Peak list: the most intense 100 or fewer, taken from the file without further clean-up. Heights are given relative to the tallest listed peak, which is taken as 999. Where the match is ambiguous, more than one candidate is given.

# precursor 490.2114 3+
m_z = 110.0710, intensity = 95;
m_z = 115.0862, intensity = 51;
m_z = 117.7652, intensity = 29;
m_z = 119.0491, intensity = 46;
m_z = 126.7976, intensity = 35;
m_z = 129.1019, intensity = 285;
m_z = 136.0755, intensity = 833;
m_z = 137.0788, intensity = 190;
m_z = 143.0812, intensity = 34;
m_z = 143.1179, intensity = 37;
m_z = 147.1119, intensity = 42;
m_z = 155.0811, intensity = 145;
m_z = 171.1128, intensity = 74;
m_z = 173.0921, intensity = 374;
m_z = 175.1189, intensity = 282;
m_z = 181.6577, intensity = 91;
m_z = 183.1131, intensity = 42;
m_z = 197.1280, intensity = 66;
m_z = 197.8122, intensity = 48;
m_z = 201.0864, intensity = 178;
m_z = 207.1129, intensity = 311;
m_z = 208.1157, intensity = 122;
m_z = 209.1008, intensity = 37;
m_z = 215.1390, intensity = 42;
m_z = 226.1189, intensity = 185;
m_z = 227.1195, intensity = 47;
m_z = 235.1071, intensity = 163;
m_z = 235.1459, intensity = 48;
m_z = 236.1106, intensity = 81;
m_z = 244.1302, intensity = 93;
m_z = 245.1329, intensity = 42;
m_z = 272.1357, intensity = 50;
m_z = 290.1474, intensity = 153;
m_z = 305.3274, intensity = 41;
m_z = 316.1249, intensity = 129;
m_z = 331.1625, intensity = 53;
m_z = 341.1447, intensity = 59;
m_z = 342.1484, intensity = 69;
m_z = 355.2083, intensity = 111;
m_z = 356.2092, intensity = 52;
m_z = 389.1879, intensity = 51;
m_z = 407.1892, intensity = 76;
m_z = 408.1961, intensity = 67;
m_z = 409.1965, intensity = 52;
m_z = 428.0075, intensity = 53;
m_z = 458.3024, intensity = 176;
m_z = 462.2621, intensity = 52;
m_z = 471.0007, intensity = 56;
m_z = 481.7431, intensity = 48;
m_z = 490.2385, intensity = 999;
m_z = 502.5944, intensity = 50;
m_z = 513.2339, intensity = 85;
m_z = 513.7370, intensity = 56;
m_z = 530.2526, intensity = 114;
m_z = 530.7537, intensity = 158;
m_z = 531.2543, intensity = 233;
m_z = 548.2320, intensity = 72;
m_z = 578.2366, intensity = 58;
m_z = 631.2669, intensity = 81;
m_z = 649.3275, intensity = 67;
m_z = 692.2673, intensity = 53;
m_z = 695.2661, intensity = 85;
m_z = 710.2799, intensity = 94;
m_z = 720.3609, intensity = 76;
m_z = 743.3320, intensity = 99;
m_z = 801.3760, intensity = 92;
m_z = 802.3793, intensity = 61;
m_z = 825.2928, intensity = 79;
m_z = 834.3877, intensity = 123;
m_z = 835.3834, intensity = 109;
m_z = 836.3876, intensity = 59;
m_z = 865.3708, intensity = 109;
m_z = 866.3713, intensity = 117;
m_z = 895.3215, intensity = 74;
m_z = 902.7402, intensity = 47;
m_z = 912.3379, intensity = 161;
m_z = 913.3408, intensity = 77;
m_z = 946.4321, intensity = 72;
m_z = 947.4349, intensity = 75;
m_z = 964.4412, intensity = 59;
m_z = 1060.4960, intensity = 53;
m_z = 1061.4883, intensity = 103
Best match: AEIDKSDSDW[+31.9898]DR [highly likely]
Formula: C59H89N17O27; Monoisotopic mass: 1467.6114 Da; Intensity explained: 18%; Bonds covered: 7 of 11; Protein: Chaperonin GroEL 1 (groEL1, P9WPE9); Organism: Mycobacterium tuberculosis; Observed mass: 1467.612 Da
Peak labels: 173.09 [a2]; 175.12 [y1]; 201.09 [b2]; 912.34 [y7]; 290.15 [y2]; 710.28 [y5]; 825.29 [y6]; 913.34 [y7 iso1]; 895.32 [y7-NH3]; 578.24 [y9++]; 331.16 [DKS internal]; 692.27 [y5-H2O]; 272.14 [y2-H2O]

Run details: Biological source: Mycobacterium tuberculosis H37Rv. Digest: trypsin. Analysis was carried out on Orbitrap Eclipse.